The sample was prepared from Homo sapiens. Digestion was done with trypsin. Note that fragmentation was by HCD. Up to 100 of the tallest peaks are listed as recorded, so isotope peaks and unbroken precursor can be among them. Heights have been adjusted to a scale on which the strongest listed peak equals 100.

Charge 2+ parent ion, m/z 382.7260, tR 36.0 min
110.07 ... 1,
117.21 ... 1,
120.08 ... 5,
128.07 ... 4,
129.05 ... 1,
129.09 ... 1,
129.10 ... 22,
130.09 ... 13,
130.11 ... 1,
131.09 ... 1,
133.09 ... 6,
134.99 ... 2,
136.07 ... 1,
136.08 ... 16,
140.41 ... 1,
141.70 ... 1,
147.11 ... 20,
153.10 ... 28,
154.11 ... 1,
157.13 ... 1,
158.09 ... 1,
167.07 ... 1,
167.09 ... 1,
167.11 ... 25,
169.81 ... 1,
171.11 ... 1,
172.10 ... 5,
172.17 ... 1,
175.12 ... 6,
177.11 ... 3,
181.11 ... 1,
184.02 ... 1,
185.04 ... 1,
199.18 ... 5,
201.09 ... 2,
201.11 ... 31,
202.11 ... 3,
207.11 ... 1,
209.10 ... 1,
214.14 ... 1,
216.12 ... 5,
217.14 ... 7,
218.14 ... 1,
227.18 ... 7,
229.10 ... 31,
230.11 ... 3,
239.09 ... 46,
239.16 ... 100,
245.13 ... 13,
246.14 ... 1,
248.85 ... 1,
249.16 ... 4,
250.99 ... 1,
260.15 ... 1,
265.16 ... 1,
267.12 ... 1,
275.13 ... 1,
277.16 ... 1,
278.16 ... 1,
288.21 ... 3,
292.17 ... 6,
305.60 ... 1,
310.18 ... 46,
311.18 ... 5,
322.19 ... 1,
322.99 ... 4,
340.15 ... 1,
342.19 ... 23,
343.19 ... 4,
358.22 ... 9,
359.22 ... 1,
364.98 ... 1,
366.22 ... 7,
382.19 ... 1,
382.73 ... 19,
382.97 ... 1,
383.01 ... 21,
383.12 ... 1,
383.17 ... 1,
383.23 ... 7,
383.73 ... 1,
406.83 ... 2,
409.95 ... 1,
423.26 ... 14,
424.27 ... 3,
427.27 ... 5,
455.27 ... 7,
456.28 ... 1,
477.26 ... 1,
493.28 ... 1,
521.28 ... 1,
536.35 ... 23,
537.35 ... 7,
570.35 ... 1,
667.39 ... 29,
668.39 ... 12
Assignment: PMIIYK (0.99)
Modifications: none
Theoretical neutral mass: 763.4302 Da
Mass error: +9.4 ppm
Share of listed intensity explained: 55%
Protein match: Gelsolin (GSN, P06396)
Location: 543-548
Organism: Homo sapiens
Neutral mass: 763.437 Da
Annotation: 310.18 = y2, 229.10 = b2, 201.11 = a2, 667.39 = y5, 342.19 = b3, 536.35 = y4, 129.10 = y1-H2O, 147.11 = y1, 382.73 = p++, 136.08 = immonium Y, 423.26 = y3, 130.09 = y1-NH3, 245.13 = int(MI), 668.39 = y5 isotope, 358.22 = int(MII), 537.35 = y4 isotope, 227.18 = int(II), 217.14 = int(MI-CO), 455.27 = b4, 292.17 = y2-H2O, 311.18 = y2 isotope, 199.18 = int(II-CO), 249.16 = int(IY-CO), 343.19 = b3 isotope, 424.27 = y3 isotope, 230.11 = b2 isotope, 202.11 = a2 isotope, 277.16 = int(IY), 246.14 = int(MI) isotope, 359.22 = int(MII) isotope, 456.28 = b4 isotope, 521.28 = int(MIIY), 131.09 = y1-NH3 isotope, 130.11 = y1-H2O isotope, 218.14 = int(MI-CO) isotope